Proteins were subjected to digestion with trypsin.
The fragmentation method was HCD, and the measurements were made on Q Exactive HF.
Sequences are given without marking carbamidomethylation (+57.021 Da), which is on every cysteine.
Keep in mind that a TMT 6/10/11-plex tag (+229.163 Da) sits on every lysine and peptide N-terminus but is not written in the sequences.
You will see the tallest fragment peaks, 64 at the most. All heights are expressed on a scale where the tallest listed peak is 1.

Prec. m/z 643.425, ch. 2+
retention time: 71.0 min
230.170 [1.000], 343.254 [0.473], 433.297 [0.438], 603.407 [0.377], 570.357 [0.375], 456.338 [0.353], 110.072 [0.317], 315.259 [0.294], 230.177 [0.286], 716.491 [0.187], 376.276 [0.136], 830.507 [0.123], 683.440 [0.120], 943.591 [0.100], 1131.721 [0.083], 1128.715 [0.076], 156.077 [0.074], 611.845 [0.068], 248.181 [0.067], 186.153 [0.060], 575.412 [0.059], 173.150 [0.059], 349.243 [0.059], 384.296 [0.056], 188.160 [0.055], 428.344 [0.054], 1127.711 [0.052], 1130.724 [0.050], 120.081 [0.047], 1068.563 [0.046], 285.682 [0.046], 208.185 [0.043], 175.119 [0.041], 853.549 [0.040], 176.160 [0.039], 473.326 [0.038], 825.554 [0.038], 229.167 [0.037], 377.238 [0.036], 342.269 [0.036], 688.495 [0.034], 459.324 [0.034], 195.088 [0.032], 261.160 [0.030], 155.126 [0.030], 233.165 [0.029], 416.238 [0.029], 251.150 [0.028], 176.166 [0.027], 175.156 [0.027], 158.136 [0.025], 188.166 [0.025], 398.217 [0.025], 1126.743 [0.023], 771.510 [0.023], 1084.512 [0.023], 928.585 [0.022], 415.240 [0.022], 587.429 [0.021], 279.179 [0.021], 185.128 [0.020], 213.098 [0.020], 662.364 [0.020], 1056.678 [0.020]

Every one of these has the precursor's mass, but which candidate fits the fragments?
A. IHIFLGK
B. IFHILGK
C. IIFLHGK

C: IIFLHGK.

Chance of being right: 99%
Assignments: 230.170 tag ion, 343.254 b1, 433.297 y2, 603.407 b3, 570.357 y3, 456.338 b2, 110.072 imm. H, 315.259 a1, 716.491 b4, 376.276 y1, 830.507 y5, 683.440 y4, 943.591 y6, 575.412 a3, 428.344 a2, 120.081 imm. F, 853.549 b5, 825.554 a5, 688.495 a4, 195.088 internal HG, 261.160 internal IF, 233.165 internal IF-CO, 251.150 internal LH, 398.217 internal FLH